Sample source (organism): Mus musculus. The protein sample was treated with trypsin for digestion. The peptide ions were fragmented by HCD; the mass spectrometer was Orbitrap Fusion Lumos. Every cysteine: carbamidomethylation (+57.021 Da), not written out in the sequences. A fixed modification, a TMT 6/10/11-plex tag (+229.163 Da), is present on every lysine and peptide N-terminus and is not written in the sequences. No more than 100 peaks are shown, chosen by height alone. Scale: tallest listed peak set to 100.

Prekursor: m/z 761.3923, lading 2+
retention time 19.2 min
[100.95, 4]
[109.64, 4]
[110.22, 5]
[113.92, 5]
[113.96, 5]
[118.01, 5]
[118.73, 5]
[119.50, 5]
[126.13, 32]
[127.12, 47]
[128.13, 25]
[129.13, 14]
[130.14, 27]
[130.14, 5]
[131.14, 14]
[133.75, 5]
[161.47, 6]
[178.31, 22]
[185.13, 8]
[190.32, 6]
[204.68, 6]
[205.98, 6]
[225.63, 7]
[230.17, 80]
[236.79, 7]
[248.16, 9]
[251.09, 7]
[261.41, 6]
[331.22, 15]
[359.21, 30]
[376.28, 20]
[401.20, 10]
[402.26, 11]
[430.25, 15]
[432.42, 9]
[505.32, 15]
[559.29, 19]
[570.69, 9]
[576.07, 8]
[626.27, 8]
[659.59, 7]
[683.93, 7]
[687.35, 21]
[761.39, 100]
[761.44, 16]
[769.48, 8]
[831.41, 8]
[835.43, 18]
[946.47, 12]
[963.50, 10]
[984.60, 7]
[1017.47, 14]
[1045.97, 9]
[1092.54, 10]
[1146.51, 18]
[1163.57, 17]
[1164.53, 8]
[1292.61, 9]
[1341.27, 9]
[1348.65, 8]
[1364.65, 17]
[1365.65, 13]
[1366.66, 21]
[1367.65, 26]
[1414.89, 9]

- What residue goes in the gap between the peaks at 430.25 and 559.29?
  Here the gap is 129.04, a match for glutamate (E) with its residue mass of 129.04.

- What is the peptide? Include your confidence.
    EAEQGSGEEK (very strong, 99%)

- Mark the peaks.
  - reporter ion, 126.13
- reporter ion, 127.12
- reporter ion, 128.13
- reporter ion, 129.13
- reporter ion, 130.14
- reporter ion, 130.14
- reporter ion, 131.14
- tag ion, 230.17
- a1, 331.22
- b1, 359.21
- y1, 376.28
- a2, 402.26
- b2, 430.25
- y2, 505.32
- b3, 559.29
- b4, 687.35
- p²⁺, 761.39
- b6, 831.41
- y6, 835.43
- y7-NH3, 946.47
- y7, 963.50
- b8, 1017.47
- y8, 1092.54
- b9, 1146.51
- y9, 1163.57

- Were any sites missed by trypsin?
  None were missed.

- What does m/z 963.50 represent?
  m/z 963.50 = y7; the last 7 residues (QGSGEEK), charge 1+.

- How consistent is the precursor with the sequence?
  The calculated value is m/z 761.3935, and the resulting error is -1.6 ppm.

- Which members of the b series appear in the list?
  b1, b2, b3, b4, b6, b8 and b9.